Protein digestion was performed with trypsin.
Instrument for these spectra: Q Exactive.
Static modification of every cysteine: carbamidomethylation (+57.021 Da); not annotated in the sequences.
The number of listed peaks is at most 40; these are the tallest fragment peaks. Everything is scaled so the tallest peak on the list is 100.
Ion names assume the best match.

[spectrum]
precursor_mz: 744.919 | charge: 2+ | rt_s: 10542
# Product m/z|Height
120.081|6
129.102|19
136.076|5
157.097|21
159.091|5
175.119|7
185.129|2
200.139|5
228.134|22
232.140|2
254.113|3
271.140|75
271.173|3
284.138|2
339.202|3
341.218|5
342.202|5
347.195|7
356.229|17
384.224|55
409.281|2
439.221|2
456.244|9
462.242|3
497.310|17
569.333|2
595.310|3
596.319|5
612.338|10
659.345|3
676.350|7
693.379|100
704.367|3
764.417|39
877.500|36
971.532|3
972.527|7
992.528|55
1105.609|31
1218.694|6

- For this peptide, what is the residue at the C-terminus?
  Residue: arginine (R).

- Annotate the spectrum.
  175.12 → y1 +R
232.14 → y2 +G
693.38 → y7
347.20 → y7++
764.42 → y8 +A
877.50 → y9 +L
992.53 → y10 +D
1105.61 → y11 +L
1218.69 → y12 +L
157.10 → b1 +(carb)-L
271.14 → b2 +N
384.22 → b3 +L
497.31 → b4 +L
612.34 → b5 +D
676.35 → y7-NH3
254.11 → b2-NH3
595.31 → b5-NH3
129.10 → a1
356.23 → a3
185.13 → int(LA)
200.14 → int(NL-CO)
228.13 → int(NL)
339.20 → int(LAPG)
341.22 → int(NLL)
342.20 → int(LLD)
456.24 → int(NLLD)

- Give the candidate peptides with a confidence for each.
  (carb)-LNLLDLAPGGHLGR, 0.85

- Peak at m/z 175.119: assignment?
  The m/z 175.119 peak is y1, meaning the last residue (R), charge 1+.

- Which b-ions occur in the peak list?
  b1, b2, b3, b4 and b5.

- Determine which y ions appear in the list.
  y1, y2, y7, y8, y9, y10, y11 and y12.